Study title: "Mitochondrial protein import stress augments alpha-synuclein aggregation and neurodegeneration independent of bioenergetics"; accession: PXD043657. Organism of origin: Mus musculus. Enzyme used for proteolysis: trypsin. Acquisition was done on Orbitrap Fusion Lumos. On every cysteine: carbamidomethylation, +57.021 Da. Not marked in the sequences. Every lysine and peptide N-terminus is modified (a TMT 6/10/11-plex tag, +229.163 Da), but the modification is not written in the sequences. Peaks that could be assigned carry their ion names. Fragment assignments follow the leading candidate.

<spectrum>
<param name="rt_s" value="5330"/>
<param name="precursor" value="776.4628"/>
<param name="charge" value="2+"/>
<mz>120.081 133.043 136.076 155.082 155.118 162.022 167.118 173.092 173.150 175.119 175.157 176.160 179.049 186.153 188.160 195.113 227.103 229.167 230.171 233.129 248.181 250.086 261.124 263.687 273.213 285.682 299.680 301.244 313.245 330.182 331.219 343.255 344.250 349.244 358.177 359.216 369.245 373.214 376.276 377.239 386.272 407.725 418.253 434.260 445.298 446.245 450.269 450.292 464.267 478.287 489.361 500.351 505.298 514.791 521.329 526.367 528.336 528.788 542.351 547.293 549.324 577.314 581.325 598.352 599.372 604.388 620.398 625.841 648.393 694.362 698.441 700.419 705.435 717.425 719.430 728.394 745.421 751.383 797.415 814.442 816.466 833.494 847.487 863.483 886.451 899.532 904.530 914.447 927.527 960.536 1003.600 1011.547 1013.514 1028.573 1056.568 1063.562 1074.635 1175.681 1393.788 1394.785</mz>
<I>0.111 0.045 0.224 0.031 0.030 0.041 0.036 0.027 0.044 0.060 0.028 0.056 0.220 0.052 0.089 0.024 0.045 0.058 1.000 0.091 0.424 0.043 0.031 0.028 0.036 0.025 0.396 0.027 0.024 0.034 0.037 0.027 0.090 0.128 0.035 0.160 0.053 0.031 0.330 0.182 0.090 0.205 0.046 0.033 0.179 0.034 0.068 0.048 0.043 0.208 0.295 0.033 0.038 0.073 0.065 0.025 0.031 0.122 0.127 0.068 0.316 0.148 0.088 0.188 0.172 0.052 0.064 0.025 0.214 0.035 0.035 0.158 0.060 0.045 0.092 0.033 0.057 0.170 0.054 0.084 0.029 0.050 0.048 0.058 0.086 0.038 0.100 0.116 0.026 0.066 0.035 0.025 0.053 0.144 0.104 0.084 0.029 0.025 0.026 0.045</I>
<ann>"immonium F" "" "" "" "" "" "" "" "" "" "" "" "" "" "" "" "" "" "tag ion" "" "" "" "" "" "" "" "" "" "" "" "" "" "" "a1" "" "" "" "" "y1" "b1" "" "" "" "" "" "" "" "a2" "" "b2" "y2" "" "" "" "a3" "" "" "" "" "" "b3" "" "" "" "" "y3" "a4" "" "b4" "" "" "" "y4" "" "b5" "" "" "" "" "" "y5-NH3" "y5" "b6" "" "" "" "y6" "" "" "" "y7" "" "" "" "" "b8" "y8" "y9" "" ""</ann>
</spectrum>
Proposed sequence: FTAVAQTDLK
Probability: 0.99
Modified residues: only the fixed ones; Error: +2.4 ppm; Matched intensity: 37%; Backbone bonds with an ion: 9 of 9; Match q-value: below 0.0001; Protein: Glia-derived nexin (Serpine2, Q07235); Residues: 296-305; Organism: Mus musculus; Order taken from the database: none